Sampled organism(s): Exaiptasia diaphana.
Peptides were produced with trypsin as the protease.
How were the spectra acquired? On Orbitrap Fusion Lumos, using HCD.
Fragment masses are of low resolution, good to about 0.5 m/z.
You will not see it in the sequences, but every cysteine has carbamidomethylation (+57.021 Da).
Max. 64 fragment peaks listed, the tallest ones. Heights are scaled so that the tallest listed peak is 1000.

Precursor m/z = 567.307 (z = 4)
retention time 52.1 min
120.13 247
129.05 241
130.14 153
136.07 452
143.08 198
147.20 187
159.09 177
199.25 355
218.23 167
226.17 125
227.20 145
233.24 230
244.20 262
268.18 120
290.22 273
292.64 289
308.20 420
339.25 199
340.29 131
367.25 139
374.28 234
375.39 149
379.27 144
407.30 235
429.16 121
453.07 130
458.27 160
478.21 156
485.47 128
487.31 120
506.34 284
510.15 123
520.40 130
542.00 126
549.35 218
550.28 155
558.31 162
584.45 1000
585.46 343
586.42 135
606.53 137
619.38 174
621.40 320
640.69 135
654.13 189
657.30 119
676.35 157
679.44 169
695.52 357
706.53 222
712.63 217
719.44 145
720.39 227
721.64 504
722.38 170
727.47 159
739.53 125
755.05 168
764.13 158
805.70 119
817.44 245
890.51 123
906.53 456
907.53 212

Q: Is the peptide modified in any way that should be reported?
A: No, there is none to report.

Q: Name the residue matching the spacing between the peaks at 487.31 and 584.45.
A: The spacing of 97.14 matches proline (P), whose residue mass is 97.05.

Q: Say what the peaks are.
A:
584.45,y6
721.64,b13++
136.07,Y immonium
308.20,b3
585.46,y6 iso1
506.34,b5 or y10++
290.22,b3-H2O
407.30,b4
374.28,y4
147.20,y1
619.38,b6 or b11-H2O++
218.23,y2
379.27,a4
890.51,b16++
487.31,y5

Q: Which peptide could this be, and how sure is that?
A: GIHVVIDDKDYEGLQPLGVAK
Certainty: almost certain, 99%

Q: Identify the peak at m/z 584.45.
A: m/z 584.45 corresponds to y6, i.e. the last 6 residues (PLGVAK), charge 1+.

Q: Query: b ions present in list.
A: b3, b4, b13 and b16.

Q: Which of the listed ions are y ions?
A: y1, y2, y4, y5 and y6.

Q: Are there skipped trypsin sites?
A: Count: 1. Location: after K9.